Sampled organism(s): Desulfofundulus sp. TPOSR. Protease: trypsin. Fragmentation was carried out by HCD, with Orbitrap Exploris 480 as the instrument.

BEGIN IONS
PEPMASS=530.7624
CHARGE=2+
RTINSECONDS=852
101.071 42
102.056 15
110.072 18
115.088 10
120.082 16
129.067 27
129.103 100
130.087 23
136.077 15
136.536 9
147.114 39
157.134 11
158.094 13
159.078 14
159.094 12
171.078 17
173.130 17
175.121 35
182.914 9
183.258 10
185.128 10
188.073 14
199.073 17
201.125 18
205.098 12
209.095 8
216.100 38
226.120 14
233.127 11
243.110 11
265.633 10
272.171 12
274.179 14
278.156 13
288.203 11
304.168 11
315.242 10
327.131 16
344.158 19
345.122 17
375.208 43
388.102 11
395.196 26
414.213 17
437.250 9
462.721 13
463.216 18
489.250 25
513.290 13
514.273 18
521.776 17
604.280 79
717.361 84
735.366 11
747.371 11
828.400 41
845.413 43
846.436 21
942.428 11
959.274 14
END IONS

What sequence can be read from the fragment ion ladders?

The precursor's neutral mass is 1059.510 Da, given m/z 530.7624 and charge 2+.

y ions, from the C-terminus, starting at water plus a proton (19.018):
y1 147.114: +128.096 = K
y2 278.156: +131.042 = M
y3 375.208: +97.052 = P
y4 489.250: +114.042 = N
y5 604.280: +115.030 = D
y6 717.361: +113.081 = L/I
y7 845.413: +128.052 = Q
Step from the final y ion to the whole peptide (MH+): 215.10 = possibly N + T, or Q + S (order not shown)

For the b series, read from the N-terminus and start from a proton (1.007):
b2 216.100: +215.093 = possibly N + T, or Q + S (order not shown)
b3 344.158: +128.058 = Q

Reading, N- to C-terminus: (215.093 Da)QLDNPMK (unresolved stretches are given as masses). Read L as L or I.

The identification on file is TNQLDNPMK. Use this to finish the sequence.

TN accounts for the 215.093 gap (calc. 215.091).
Whole peptide: calculated 1059.502 Da, measured 1059.510.

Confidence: very strong
Interpreted peaks: 101.07 (imm. Q) | 129.10 (y1-18) | 130.09 (y1-17) | 147.11 (y1) | 199.07 (b2-17) | 216.10 (b2) | 243.11 (int(NQ)) | 278.16 (y2) | 327.13 (b3-17) | 344.16 (b3) | 375.21 (y3) | 414.21 (y7-18(2+)) | 489.25 (y4) | 604.28 (y5) | 717.36 (y6) | 828.40 (y7-17) | 845.41 (y7) | 942.43 (y8-17)